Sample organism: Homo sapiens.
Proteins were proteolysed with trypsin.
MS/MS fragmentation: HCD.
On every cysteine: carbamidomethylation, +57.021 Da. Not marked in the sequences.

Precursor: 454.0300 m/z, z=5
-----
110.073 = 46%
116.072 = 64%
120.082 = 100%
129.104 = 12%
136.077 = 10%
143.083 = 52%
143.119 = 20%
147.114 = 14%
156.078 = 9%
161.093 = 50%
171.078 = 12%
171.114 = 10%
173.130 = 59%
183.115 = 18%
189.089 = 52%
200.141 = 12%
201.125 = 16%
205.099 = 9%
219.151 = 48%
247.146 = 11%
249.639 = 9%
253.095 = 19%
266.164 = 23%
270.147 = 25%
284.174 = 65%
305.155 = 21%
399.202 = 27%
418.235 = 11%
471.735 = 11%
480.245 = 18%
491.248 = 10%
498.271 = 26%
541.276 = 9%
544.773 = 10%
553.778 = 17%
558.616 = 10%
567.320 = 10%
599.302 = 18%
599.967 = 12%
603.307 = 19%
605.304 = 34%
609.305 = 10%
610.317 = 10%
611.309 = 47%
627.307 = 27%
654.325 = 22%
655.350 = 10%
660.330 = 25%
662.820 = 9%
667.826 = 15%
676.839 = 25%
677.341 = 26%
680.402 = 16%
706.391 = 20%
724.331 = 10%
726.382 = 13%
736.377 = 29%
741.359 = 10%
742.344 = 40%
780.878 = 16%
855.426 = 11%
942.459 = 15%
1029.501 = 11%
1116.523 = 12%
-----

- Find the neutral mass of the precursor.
  It is 2265.114 Da, since (m/z − 1.00728) × 5 gives that value.

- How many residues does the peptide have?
  Its length is 21 residues.

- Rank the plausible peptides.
  STVFGTLHVAHSSSLDEVDHK (very strong, 99%)

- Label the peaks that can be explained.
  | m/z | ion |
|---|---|
| 110.073 | H immonium |
| 120.082 | F immonium |
| 129.104 | y1-18 |
| 143.119 | int VA-28 |
| 147.114 | y1 |
| 161.093 | a2 |
| 171.078 | b2-18 |
| 171.114 | int VA |
| 173.130 | int TV-28 |
| 183.115 | int TV-18 |
| 189.089 | b2 |
| 201.125 | int TV |
| 205.099 | int FG |
| 219.151 | int VF-28 |
| 247.146 | int VF |
| 249.639 | y4^2 |
| 253.095 | int DH |
| 266.164 | y2-18 |
| 270.147 | b3-18 |
| 284.174 | y2 |
| 305.155 | y5-18^2 |
| 399.202 | y3 |
| 471.735 | y8^2 |
| 498.271 | y4 |
| 558.616 | y15^3 |
| 609.305 | y5-18 |
| 610.317 | b12-18^2 |
| 611.309 | y17^3 |
| 627.307 | y5 |
| 660.330 | y18^3 |
| 662.820 | y12^2 |
| 706.391 | b7 |
| 724.331 | y6-18 |
| 742.344 | y6 |
| 780.878 | y14^2 |
| 855.426 | y7 |
| 942.459 | y8 |
| 1029.501 | y9 |
| 1116.523 | y10 |

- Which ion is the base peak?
  m/z: 120.082 | Ion: F immonium | Description: the immonium ion of phenylalanine

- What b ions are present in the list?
  b2 and b7.

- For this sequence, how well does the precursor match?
  The m/z should be 454.0278 in theory, so the error is +4.9 ppm.